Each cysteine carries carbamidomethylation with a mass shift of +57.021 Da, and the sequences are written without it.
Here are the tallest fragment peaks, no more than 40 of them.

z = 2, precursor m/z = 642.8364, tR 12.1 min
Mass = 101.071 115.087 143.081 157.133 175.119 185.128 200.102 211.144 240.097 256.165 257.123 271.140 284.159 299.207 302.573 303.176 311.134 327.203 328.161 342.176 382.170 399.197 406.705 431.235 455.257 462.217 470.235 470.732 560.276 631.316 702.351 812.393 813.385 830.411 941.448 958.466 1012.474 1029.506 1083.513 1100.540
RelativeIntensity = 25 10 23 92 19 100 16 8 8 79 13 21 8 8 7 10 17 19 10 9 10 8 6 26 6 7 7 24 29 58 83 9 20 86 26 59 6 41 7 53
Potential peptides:
* AIAAQQAAEQQR, confident, 99%
Protein match: 40S ribosomal protein S3 (ASPBRDRAFT_155391, A0A1L9UFR2) | Organism: Aspergillus brasiliensis | Order taken from the database: A1-I2
Peak assignments: 101.071 = immonium Q, 115.087 = internal AA-CO, 143.081 = internal AA, 157.133 = a2, 175.119 = y1, 185.128 = b2, 200.102 = internal AQ, 256.165 = b3, 257.123 = internal QQ, 271.140 = internal AAQ, 299.207 = a4, 303.176 = y2, 327.203 = b4, 328.161 = internal AQQ, 399.197 = internal AAQQ, 406.705 = y7-H2O++, 431.235 = y3, 455.257 = b5, 470.732 = y8-H2O++, 560.276 = y4, 631.316 = y5, 702.351 = y6, 812.393 = y7-H2O, 813.385 = y7-NH3, 830.411 = y7, 941.448 = y8-NH3, 958.466 = y8, 1012.474 = y9-NH3, 1029.506 = y9, 1083.513 = y10-NH3, 1100.540 = y10

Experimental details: Source organism: Aspergillus brasiliensis CBS 101740. Experimental condition: strain: CBS 101740; material: conidia; treatment: pulsed light; dose: 1.24 J/cm2. Enzyme used for proteolysis: trypsin. Tandem mass spectra were obtained on Q Exactive HF.